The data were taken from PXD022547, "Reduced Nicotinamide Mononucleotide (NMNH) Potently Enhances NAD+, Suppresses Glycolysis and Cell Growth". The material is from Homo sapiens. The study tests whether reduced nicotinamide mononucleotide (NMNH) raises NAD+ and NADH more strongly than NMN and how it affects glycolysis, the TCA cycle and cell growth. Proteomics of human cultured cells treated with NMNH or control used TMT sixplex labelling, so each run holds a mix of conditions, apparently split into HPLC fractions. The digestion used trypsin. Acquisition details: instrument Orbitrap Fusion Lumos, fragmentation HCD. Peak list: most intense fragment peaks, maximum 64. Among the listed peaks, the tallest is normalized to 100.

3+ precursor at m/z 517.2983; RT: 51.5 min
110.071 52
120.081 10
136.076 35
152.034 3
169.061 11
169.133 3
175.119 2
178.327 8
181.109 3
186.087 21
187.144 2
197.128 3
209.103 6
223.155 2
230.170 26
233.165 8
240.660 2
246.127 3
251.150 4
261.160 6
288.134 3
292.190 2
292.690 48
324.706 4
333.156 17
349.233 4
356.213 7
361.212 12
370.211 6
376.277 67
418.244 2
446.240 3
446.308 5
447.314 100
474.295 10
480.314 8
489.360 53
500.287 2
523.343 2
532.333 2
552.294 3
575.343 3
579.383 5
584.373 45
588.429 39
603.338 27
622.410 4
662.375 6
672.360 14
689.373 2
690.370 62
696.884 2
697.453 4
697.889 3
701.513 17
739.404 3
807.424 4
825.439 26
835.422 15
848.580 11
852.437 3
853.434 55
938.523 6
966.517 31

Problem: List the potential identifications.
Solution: (tmt)-MLESYLHAK(tmt) [very strong, 99%]

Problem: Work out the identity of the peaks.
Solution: 110.071 = H immonium, 136.076 = Y immonium, 181.109 = int HA-CO, 209.103 = int HA, 223.155 = int LH-CO, 230.170 = whole tag, 251.150 = int LH, 292.690 = y3^2, 349.233 = y4^2, 361.212 = b1, 376.277 = y1, 447.314 = y2, 474.295 = b2, 552.294 = b7^2, 575.343 = a3, 584.373 = y3, 603.338 = b3, 662.375 = a4, 672.360 = b4-H2O, 690.370 = b4, 697.453 = y4, 825.439 = a5, 835.422 = b5-H2O, 853.434 = b5, 938.523 = a6, 966.517 = b6

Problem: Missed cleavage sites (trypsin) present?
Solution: Missed cleavages: none.

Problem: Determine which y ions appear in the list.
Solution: y1, y2, y3 and y4.

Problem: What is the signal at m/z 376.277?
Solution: At m/z 376.277: y1, corresponding to the last residue (K), charge 1+.